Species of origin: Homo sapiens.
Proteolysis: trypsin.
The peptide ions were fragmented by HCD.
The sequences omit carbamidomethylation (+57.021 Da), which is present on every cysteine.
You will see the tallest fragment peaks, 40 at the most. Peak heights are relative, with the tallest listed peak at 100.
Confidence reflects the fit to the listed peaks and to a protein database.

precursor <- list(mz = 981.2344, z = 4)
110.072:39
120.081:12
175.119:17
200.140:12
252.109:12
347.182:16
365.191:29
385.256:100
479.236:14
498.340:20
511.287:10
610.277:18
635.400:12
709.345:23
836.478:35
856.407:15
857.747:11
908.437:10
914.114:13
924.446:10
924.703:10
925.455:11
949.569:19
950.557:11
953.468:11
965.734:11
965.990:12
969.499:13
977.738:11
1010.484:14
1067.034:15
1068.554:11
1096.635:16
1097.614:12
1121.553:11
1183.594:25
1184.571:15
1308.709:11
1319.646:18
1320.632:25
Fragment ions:
m/z 175.119: y1
m/z 385.256: y3
m/z 498.340: y4
m/z 635.400: y5
m/z 836.478: y7
m/z 1096.635: y9
m/z 857.747: y22+++
m/z 924.446: y32++++
m/z 365.191: b3
m/z 479.236: b4
m/z 610.277: b5
m/z 709.345: b6
m/z 856.407: b7
m/z 969.499: b8
m/z 1183.594: b10
m/z 1010.484: b18++
m/z 1067.034: b19++
m/z 347.182: b3-H2O
m/z 200.140: a2
m/z 252.109: int HN
m/z 110.072: Imm-H
m/z 120.081: Imm-F
m/z 924.703: y32++++ isotope
Top hit: NLHNMVFIVDPAHETTAELM[Oxidation]NTAEMFLSNHIPLR
Confidence in the match: 55%
Not ruled out: NLHNMVFIVDPAHETTAELMNTAEM[Oxidation]FLSNHIPLR [40%]
The peaks do not settle the modification site.
From protein: UDP-glucose:glycoprotein glucosyltransferase 1 (UGGT1, Q9NYU2)
Species: Homo sapiens